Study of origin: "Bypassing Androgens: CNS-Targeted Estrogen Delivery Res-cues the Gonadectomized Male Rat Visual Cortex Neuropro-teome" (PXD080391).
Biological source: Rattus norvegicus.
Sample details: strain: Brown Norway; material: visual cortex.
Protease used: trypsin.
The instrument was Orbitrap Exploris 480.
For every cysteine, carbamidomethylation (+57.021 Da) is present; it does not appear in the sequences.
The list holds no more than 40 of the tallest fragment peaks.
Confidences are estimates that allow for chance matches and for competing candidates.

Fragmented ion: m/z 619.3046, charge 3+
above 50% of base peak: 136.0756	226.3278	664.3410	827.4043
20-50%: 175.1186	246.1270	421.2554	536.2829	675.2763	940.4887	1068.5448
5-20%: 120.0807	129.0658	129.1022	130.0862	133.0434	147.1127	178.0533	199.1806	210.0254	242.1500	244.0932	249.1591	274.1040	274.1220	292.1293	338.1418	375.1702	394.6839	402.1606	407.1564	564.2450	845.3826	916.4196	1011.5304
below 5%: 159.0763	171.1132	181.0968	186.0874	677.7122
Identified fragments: 120.0807 (immonium F), 129.0658 (GA internal), 133.0434 (a1), 136.0756 (immonium Y), 159.0763 (TG internal), 171.1132 (LG internal), 175.1186 (y1), 242.1500 (QL internal), 244.0932 (DQ internal), 246.1270 (a2), 274.1040 (TGD internal), 274.1220 (b2), 292.1293 (YQ internal), 375.1702 (b3), 402.1606 (TGDQ internal), 407.1564 (YQD internal), 421.2554 (y3), 536.2829 (y4), 664.3410 (y5), 675.2763 (b6), 827.4043 (y6), 845.3826 (b8), 916.4196 (b9), 940.4887 (y7), 1011.5304 (y8), 1068.5448 (y9)
Candidate sequences:
1. CITGDQLGALYQDFVR [very high]
Chemical formula: C81H126N22O26S
Monoisotopic mass: 1854.8934 Da
Precursor mass error: -0.8 ppm
Share of listed intensity explained: 72%
Cleavages seen: 11 of 15
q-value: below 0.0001
Precursor neutral mass: 1854.892 Da
Residues the ladder does not order: C1-I2, G4-Q6, F14-V15